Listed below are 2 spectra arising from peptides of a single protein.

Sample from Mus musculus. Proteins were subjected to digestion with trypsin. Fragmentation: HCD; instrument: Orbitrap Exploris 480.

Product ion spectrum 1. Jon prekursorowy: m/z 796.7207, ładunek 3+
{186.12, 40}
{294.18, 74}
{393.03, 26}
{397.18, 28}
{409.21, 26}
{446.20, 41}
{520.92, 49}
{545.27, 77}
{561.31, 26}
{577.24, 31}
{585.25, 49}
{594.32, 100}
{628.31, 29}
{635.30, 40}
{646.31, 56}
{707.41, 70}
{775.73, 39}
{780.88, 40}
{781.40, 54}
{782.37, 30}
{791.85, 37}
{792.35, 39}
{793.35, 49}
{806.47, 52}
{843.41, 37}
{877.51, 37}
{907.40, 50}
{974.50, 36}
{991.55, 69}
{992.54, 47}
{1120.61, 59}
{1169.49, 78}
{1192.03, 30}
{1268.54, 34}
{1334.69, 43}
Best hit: SRSDVTM[+15.9949]NFDVENAVLGKDFK
Assignment confidence: 99%
Fragment matches: 186.12 = int. GK, 294.18 = y2, 397.18 = b7^2+, 409.21 = y3, 446.20 = b4, 545.27 = b5, 585.25 = b10^2+, 594.32 = y5, 628.31 = b6-H2O, 646.31 = b6, 707.41 = y6, 791.85 = b14^2+, 792.35 = b14^2+ isotope, 793.35 = b7, 806.47 = y7, 877.51 = y8, 907.40 = b8, 991.55 = y9, 1120.61 = y10, 1169.49 = b10, 1268.54 = b11, 1334.69 = y12

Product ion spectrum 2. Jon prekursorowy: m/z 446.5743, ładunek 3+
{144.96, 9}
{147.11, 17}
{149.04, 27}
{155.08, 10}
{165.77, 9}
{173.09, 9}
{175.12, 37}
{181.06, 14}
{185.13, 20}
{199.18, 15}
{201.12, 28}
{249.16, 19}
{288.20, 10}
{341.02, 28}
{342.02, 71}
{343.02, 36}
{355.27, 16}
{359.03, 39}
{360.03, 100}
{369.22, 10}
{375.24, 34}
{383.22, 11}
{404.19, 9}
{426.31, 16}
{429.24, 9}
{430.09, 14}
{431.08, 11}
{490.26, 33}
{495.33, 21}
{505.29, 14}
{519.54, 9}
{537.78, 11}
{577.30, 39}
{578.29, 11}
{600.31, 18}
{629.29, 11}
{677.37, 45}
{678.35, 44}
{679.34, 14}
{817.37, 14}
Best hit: KLIASM[+15.9949]TSDSLR
Assignment confidence: 99%
Fragment matches: 175.12 = y1, 288.20 = y2, 355.27 = b3, 375.24 = y3, 404.19 = y7-H2O^2+, 426.31 = b4, 490.26 = y4, 495.33 = b5-H2O, 577.30 = y5, 678.35 = y6

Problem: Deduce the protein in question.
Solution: Coagulation factor XIII A chain (F13a1, Q8BH61).

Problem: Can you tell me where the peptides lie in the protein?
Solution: SRSDVTMNFDVENAVLGKDFK (515-535), KLIASMTSDSLR (705-716).

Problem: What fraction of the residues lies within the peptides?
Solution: Covered residues: 33/732 (5%).